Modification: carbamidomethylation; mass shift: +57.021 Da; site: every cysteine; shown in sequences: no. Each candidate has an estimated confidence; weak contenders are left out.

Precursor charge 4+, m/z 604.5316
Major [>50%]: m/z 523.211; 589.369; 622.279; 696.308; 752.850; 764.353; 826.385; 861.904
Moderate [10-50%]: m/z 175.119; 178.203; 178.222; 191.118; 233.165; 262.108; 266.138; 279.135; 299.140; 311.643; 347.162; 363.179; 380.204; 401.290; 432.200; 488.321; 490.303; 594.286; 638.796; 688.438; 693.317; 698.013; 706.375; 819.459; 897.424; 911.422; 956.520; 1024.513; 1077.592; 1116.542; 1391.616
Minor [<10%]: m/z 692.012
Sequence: HGPACVAAFLDCCHLSETLTR 99%
Elemental formula: C101H159N31O32S3
Error: +1.8 ppm
Source protein: Complement C3 (LOC714514, A0A5F7ZKP5)
Residues: 809-829
Order not shown by the fragments: H1-A4, S16-E17, T18-T20
Marked peaks:
| m/z | ion |
|---|---|
| 826.385 | y13²⁺ |
| 523.211 | b5 |
| 752.850 | y12²⁺ |
| 622.279 | b6 |
| 861.904 | y14²⁺ |
| 696.308 | y11²⁺ |
| 764.353 | b8 |
| 693.317 | b7 |
| 706.375 | y6 |
| 897.424 | y15²⁺ |
| 638.796 | y10²⁺ |
| 819.459 | y7 |
| 347.162 | b7²⁺ |
| 911.422 | b9 |
| 956.520 | y8 |
| 311.643 | b6²⁺ |
| 363.179 | b4 |
| 262.108 | b5²⁺ |
| 1116.542 | y9 |
| 1391.616 | y11 |
| 175.119 | y1 |
| 1024.513 | b10 |
| 490.303 | y4 |
| 594.286 | a6 |

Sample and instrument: Sample species: Macaca mulatta. Proteins were subjected to digestion with trypsin. Instrument: Orbitrap Fusion Lumos, HCD.